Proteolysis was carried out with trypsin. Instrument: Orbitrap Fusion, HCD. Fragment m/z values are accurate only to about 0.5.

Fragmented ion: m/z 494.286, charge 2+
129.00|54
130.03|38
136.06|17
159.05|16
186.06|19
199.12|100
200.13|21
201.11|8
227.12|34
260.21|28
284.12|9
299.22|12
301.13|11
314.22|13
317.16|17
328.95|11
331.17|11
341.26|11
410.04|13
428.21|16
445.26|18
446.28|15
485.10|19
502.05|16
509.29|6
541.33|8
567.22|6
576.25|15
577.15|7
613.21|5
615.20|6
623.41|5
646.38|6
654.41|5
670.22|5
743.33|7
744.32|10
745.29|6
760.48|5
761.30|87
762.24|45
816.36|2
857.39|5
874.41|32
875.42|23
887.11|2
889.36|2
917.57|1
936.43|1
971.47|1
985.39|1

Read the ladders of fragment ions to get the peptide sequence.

A precursor at m/z 494.286 with charge 2+ means a neutral mass of 986.557 Da.

y-ion ladder, read starting at the C-terminus, from H2O plus a proton (19.018):
y2 260.21: +241.19 = possibly K/Q + L/I
y3 331.17: +70.96 = A
y4 445.26: +114.09 = N
y5 576.25: +130.99 = M
y7 761.30: +185.05 = possibly A + N, or G + K/Q
y8 874.41: +113.11 = L/I
Between the last y ion and the whole peptide (MH+): 113.15 = L/I

b ladder from the N-terminus, baseline proton = 1.007:
b2 227.12: +226.11 = possibly E + P, or L/I + L/I
b3 284.12: +57.00 = G

From b 284.12, y 576.25 and the neutral mass: 128.20 = K/Q

Reading, N- to C-terminus: LLG(K/Q)MNA<gap 241.19> (unresolved stretches are given as masses). Leu and Ile weigh the same, so both are written L.

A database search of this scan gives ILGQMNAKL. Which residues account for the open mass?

KL accounts for the 241.19 gap (calc. 241.179).
The whole peptide comes to 986.558 Da, against 986.557 measured.

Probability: 99%
Fragment assignments: 199.12: a2, 227.12: b2, 260.21: y2, 284.12: b3, 314.22: y3-NH3, 331.17: y3, 428.21: y4-NH3, 445.26: y4, 485.10: precursor-H2O²⁺, 576.25: y5, 577.15: y5 iso1, 743.33: y7-H2O, 744.32: y7-NH3, 761.30: y7, 762.24: y7 iso1, 857.39: y8-NH3, 874.41: y8, 875.42: y8 iso1